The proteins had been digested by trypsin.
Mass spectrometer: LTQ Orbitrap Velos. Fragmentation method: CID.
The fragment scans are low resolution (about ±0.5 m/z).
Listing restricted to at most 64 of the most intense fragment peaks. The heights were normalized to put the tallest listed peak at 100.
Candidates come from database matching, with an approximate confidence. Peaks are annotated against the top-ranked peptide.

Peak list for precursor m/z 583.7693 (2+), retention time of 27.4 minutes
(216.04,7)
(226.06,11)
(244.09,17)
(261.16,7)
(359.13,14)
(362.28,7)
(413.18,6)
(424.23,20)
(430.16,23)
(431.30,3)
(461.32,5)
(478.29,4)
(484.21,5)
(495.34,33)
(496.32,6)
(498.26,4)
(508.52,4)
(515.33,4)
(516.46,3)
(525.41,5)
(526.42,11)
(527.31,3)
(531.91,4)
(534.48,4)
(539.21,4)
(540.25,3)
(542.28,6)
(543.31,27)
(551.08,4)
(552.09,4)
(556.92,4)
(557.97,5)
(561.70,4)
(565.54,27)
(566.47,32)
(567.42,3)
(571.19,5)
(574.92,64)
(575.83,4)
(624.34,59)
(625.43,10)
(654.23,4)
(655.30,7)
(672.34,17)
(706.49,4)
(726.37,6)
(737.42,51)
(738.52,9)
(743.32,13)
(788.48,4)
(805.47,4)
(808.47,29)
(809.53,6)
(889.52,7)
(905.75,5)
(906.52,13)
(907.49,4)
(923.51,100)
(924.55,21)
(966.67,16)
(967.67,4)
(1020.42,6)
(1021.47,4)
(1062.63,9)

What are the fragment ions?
[(226.06, "b2-H2O"), (244.09, "b2"), (261.16, "y2"), (359.13, "b3"), (413.18, "b4-NH3"), (424.23, "y3"), (430.16, "b4"), (431.30, "b4 M+1"), (478.29, "y4-NH3"), (495.34, "y4"), (496.32, "y4 M+1"), (515.33, "a5"), (543.31, "b5"), (574.92, "precursor-H2O²⁺"), (624.34, "y5"), (625.43, "y5 M+1"), (654.23, "b6-H2O"), (655.30, "b6-NH3"), (672.34, "b6"), (726.37, "b7-NH3"), (737.42, "y6"), (738.52, "y6 M+1"), (743.32, "b7"), (808.47, "y7"), (809.53, "y7 M+1"), (906.52, "b8"), (907.49, "b8 M+1"), (923.51, "y8"), (924.55, "y8 M+1"), (1020.42, "b9"), (1021.47, "b9 M+1")]

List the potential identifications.
NEDALEAYNK
How sure: 0.99

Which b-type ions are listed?
b2, b3, b4, b5, b6, b7, b8 and b9.

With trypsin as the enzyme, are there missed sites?
No site was missed.

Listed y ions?
y2, y3, y4, y5, y6, y7 and y8.

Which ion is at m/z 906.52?
Peak m/z 906.52 -> b8: the first 8 residues (NEDALEAY), charge 1+.